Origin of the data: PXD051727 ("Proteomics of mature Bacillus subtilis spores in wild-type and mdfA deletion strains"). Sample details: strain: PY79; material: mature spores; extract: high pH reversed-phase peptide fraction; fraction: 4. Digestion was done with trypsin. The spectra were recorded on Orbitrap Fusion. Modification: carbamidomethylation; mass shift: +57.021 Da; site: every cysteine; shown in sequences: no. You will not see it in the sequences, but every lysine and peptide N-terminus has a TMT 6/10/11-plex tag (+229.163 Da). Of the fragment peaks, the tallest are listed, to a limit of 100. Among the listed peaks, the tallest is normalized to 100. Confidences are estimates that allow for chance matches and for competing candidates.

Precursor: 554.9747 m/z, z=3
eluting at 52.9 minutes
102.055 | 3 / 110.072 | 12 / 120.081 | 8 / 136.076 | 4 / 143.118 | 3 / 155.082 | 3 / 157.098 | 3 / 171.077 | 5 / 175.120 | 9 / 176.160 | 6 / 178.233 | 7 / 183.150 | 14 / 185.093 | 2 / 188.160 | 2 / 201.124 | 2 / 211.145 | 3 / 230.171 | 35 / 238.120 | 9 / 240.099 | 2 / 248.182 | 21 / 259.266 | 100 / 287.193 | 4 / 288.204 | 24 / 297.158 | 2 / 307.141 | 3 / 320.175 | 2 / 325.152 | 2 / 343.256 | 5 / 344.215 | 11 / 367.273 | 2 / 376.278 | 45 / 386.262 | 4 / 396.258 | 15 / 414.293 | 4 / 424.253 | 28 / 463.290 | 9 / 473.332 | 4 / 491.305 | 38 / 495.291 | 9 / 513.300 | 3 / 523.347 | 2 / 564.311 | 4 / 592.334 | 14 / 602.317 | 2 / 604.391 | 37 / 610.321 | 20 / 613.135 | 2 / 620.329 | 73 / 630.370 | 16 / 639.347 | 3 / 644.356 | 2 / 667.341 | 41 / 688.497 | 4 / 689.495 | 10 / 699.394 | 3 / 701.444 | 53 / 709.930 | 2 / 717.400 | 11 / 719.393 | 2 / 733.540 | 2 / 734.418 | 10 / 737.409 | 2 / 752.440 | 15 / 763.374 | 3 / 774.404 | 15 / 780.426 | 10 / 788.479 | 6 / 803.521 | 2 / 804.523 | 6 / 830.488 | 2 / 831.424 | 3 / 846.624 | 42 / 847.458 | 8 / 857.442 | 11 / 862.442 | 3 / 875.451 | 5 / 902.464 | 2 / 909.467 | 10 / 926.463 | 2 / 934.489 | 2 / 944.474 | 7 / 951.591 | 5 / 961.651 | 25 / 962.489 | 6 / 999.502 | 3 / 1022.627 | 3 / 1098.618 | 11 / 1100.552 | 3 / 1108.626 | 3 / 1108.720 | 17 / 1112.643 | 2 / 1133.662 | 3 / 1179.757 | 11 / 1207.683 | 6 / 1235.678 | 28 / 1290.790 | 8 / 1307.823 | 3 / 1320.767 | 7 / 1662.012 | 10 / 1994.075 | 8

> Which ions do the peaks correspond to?
376.28 y1 +K
491.31 y2 +D
604.39 y3 +L
701.44 y4 +P
788.48 y5 +S
344.22 b1 +N
620.33 b3 +FE
774.40 b5 +PG
875.45 b6 +T
962.49 b7 +S
513.30 y8-H2O++
602.32 b3-H2O
857.44 b6-H2O
944.47 b7-H2O
463.29 a2
592.33 a3
847.46 a6
934.49 a7
102.06 Imm-E
120.08 Imm-F
230.17 tag ion

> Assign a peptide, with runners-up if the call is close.
NFEPGTSPLDK, probability 0.99

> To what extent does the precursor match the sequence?
A theoretical m/z of 554.9750 puts the error at -0.5 ppm.

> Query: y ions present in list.
y1, y2, y3, y4 and y5.

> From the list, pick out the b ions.
b1, b3, b5, b6 and b7.